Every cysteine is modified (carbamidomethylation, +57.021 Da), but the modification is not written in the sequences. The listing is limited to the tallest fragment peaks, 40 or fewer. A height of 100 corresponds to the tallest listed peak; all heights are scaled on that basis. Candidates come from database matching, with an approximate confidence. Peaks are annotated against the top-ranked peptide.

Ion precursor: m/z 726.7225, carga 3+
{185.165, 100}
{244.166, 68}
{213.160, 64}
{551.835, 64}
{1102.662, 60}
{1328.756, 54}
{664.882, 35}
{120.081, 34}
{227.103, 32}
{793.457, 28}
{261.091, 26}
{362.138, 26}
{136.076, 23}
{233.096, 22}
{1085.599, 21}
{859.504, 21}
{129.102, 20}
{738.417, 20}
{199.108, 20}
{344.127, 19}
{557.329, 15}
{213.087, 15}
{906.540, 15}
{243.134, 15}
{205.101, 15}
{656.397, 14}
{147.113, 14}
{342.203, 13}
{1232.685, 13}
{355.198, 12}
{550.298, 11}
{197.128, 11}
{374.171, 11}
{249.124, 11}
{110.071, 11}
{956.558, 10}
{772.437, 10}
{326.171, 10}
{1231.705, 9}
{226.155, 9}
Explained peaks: 147.113 -> y1 +K, 244.166 -> y2 +P, 557.329 -> y5 +AIE, 656.397 -> y6 +V, 793.457 -> y7 +H, 906.540 -> y8 +I, 1102.662 -> y10 +PV, 551.835 -> y10^2, 1231.705 -> y11 +E, 1328.756 -> y12 +P, 664.882 -> y12^2, 738.417 -> y13^2 +F, 213.160 -> b2 +VL, 342.203 -> b3 +E, 129.102 -> y1-H2O, 226.155 -> y2-H2O, 355.198 -> y3-H2O, 185.165 -> a2, 197.128 -> internal PV, 199.108 -> internal PE-CO, 205.101 -> internal TM-CO, 227.103 -> internal PE, 233.096 -> internal TM, 243.134 -> internal LE, 261.091 -> internal ME, 326.171 -> internal EPV, 344.127 -> internal ETM-H2O, 362.138 -> internal ETM, 374.171 -> internal EFP, 110.071 -> H immonium, 120.081 -> F immonium
Candidate: VLETMEFPEPVIHVAIEPK
Confidence in the match: 99%
Also possible: -
Mods: none
Monoisotopic mass: 2177.1442 Da
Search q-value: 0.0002

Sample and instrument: The sample was digested using trypsin. Acquisition details: instrument Orbitrap Exploris 480, fragmentation HCD.